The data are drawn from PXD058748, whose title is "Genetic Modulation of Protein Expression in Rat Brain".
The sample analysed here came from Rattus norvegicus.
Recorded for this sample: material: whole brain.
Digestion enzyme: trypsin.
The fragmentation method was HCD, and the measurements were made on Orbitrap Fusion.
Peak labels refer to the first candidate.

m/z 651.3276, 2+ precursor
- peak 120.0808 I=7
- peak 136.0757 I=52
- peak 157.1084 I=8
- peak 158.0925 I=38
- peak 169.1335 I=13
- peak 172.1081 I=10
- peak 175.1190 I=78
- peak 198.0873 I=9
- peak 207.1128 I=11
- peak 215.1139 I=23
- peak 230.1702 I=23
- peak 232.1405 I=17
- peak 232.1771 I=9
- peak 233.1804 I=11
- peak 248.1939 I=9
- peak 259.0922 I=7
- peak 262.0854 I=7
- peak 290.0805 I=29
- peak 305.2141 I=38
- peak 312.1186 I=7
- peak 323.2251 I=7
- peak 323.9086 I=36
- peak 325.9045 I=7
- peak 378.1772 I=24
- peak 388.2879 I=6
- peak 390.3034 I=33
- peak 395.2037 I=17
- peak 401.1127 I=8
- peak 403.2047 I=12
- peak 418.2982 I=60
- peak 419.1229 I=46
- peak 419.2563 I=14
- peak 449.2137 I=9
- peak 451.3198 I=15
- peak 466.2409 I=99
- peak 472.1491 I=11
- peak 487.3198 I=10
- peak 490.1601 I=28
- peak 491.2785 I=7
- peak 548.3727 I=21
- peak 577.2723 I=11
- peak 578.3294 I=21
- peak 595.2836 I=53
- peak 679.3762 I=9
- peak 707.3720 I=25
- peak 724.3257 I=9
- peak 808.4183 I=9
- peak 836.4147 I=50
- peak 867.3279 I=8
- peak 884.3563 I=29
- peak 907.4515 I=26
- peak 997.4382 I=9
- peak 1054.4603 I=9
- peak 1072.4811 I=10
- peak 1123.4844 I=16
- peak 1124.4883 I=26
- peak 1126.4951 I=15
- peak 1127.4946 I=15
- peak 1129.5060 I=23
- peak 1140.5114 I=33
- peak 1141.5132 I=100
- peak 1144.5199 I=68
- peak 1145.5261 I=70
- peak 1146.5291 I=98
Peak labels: 175.1190 -> y(1) +R, 232.1405 -> y(2) +G, 395.2037 -> y(3) +Y, 466.2409 -> y(4) +A, 595.2836 -> y(5) +E, 724.3257 -> y(6) +E, 884.3563 -> y(7) +C[+57.0215], 418.2982 -> b(1) +[+304.2071]-I, 578.3294 -> b(2) +C[+57.0215], 707.3720 -> b(3) +E, 836.4147 -> b(4) +E, 907.4515 -> b(5) +A, 157.1084 -> y(1)-H2O, 158.0925 -> y(1)-NH3, 215.1139 -> y(2)-NH3, 378.1772 -> y(3)-NH3, 449.2137 -> y(4)-NH3, 577.2723 -> y(5)-H2O, 867.3279 -> y(7)-NH3, 390.3034 -> a(1), 679.3762 -> a(3), 808.4183 -> a(4), 259.0922 -> internal-EE, 262.0854 -> internal-C[+57.0215]E-CO, 290.0805 -> internal-C[+57.0215]E, 401.1127 -> internal-C[+57.0215]EE-H2O, 419.1229 -> internal-C[+57.0215]EE, 490.1601 -> internal-C[+57.0215]EEA, 136.0757 -> imm. Y, 305.2141 -> tag ion
Peptide matches:
1) [+304.2071]-IC[+57.0215]EEAYGR - 99%
Chemical formula: C49[13C]7H89N13[15N]2O18S | Monoisotopic mass: 1300.6406 Da | Matched intensity: 54% | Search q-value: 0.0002 | Species: Rattus norvegicus